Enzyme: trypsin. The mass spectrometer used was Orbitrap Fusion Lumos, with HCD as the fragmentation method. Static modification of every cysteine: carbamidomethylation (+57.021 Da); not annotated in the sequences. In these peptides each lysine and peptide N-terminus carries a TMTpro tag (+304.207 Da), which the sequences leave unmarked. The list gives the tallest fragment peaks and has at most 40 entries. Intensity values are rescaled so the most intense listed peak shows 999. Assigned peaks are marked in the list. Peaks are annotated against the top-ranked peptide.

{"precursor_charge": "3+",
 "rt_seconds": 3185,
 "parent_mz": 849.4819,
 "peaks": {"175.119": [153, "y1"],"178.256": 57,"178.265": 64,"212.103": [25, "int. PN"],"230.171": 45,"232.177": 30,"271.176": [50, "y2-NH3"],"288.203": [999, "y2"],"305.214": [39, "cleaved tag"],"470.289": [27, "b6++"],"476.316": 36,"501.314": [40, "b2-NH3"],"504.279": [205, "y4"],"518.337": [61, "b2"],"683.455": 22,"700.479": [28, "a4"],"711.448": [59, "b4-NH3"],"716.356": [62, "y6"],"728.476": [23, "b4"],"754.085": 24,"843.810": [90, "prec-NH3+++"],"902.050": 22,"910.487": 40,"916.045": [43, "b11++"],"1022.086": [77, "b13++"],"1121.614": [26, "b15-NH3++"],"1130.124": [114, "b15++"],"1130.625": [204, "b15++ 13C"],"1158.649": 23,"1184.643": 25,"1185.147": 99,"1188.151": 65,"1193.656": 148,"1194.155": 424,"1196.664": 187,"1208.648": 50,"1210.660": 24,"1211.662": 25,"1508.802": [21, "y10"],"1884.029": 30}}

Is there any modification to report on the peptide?
No, nothing to report.

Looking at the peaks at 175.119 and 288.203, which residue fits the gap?
Spacing 113.084 -> leucine or isoleucine (L/I), residue mass 113.084.

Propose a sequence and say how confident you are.
GRPIPNVSWSKPDTDLR, probability 0.99

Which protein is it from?
Titin (Ttn, A2ASS6), residues 28001 to 28017.

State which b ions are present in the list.
b2, b4, b6, b11, b13 and b15.

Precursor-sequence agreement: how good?
Referenced to the computed m/z of 849.4827, the error is -0.9 ppm.